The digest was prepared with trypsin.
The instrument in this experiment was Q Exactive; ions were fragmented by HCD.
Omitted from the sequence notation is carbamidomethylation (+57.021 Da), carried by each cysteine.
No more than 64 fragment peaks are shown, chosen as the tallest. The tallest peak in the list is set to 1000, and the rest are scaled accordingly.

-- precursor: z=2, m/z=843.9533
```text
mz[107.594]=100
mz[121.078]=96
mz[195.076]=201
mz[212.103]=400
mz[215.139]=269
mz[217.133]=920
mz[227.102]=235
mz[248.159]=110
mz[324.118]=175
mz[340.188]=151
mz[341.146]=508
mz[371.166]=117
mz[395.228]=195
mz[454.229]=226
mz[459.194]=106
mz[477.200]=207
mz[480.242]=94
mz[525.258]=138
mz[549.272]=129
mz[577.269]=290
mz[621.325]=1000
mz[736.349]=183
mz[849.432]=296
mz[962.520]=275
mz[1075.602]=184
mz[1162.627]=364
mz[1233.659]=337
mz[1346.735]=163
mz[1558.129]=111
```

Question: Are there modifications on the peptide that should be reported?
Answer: None to report.

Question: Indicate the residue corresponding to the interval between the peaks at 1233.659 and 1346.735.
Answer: The separation is 113.076, consistent with leucine or isoleucine (L/I) at residue mass 113.084.

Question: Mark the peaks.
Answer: y2 (248.16), y3 (395.23), y5 (621.33), y6 (736.35), y7 (849.43), y8 (962.52), y9 (1075.60), y10 (1162.63), y11 (1233.66), y12 (1346.74), b2 (212.10), b3 (341.15), b4 (454.23), b5 (525.26), b2-NH3 (195.08), b3-NH3 (324.12), internal-PE (227.10), internal-PEL (340.19)

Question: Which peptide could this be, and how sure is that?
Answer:
* NPELASLLIDPEFTK, probability 99%